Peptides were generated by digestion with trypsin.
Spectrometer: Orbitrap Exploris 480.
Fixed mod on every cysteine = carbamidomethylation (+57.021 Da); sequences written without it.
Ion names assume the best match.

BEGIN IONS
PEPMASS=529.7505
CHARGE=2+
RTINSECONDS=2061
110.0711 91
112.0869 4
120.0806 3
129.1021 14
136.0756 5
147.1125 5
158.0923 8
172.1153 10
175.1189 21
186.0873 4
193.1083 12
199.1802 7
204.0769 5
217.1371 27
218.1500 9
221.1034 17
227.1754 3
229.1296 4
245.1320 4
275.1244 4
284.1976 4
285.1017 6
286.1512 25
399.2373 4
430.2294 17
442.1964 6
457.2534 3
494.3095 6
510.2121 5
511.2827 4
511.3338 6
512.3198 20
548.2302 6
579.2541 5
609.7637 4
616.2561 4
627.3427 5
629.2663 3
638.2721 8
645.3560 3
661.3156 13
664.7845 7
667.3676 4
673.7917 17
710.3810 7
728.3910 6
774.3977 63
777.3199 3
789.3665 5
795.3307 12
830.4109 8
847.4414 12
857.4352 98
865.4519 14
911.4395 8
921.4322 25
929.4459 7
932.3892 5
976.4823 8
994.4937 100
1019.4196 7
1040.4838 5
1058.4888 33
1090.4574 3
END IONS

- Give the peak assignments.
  [(110.0711, "imm H"), (112.0869, "imm R-NH3"), (221.1034, "b2-CH4SO"), (285.1017, "b2"), (399.2373, "internal-IRE"), (512.3198, "internal-IIRE"), (548.2302, "y4"), (661.3156, "y5"), (667.3676, "b5"), (774.3977, "y6"), (847.4414, "b7-CH4SO"), (857.4352, "y7-CH4SO"), (911.4395, "b7"), (921.4322, "y7"), (1058.4888, "precursor")]

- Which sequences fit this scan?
  HM[Oxidation]IIREDE 0.99

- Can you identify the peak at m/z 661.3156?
  mz=661.3156; ion=y5; description=the last 5 residues (IREDE), charge 1+

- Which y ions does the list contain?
  y4, y5, y6 and y7.

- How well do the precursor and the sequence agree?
  The m/z calculates to 529.7504, so the error is +0.2 ppm.